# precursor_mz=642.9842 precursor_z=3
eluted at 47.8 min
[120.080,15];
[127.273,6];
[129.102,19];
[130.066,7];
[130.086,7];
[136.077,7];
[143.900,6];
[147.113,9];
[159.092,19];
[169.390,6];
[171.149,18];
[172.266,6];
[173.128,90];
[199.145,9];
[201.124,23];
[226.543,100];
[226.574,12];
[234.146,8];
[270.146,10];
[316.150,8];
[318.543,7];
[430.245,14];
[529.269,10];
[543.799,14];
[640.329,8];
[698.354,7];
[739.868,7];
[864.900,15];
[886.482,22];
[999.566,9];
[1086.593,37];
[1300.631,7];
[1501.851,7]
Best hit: VVWM[Oxidation]GERDNIATTGFSK (fairly high)
PTMs: oxidation on M4
Formula: C84H131N23O27S
Precursor error: +0.1 ppm
Share of listed intensity explained: 26%
Cleavages seen: 6 of 16
Fragment matches: 147.113: y1; 234.146: y2; 270.146: y5²⁺; 640.329: y6; 698.354: y13²⁺; 864.900: y15²⁺; 199.145: b2; 129.102: y1-H2O; 130.086: y1-NH3; 171.149: a2; 120.080: immonium F; 159.092: immonium W

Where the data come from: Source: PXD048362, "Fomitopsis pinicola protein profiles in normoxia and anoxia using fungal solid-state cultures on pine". Sample species: Fomitopsis pinicola. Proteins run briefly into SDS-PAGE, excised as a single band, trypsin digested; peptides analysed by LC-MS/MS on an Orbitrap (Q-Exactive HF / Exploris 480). Protease for the digest: trypsin. Data were collected on Orbitrap Exploris 480.